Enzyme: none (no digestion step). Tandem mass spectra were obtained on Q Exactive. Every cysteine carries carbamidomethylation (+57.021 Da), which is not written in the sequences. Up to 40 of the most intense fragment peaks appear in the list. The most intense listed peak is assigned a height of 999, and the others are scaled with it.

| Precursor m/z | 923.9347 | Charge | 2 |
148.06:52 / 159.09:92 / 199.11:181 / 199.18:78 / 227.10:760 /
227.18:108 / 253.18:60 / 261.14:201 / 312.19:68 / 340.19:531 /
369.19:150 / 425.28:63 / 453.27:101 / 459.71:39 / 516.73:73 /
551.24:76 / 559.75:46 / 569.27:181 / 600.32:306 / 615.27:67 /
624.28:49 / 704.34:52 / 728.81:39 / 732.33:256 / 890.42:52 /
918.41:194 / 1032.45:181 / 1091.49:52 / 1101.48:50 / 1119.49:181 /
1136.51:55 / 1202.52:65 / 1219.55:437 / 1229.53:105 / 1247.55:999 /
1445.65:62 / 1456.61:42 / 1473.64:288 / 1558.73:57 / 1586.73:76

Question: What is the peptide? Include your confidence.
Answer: RPDAEYWNSQPEILE
Estimated probability: 99%

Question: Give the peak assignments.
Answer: 1247.55 = b_10, 227.10 = PE internal, 340.19 = PEI internal, 1219.55 = a_10, 600.32 = y_5, 1473.64 = b_12, 732.33 = b_6, 261.14 = y_2, 918.41 = b_7, 199.11 = PE-CO internal, 569.27 = b_5, 1119.49 = b_9, 1032.45 = b_8, 369.19 = b_3, 227.18 = IL internal, 1229.53 = b_10-H2O, 453.27 = PEIL internal, 159.09 = immonium W, 199.18 = IL-CO internal, 551.24 = b_9-H2O++, 1586.73 = b_13, 516.73 = b_8++, 615.27 = b_10-H2O++, 1445.65 = a_12, 1558.73 = a_13, 704.34 = a_6, 890.42 = a_7, 148.06 = y_1, 1091.49 = a_9, 1101.48 = b_9-H2O, 624.28 = b_10++, 1456.61 = b_12-NH3, 459.71 = b_7++, 728.81 = b_12-NH3++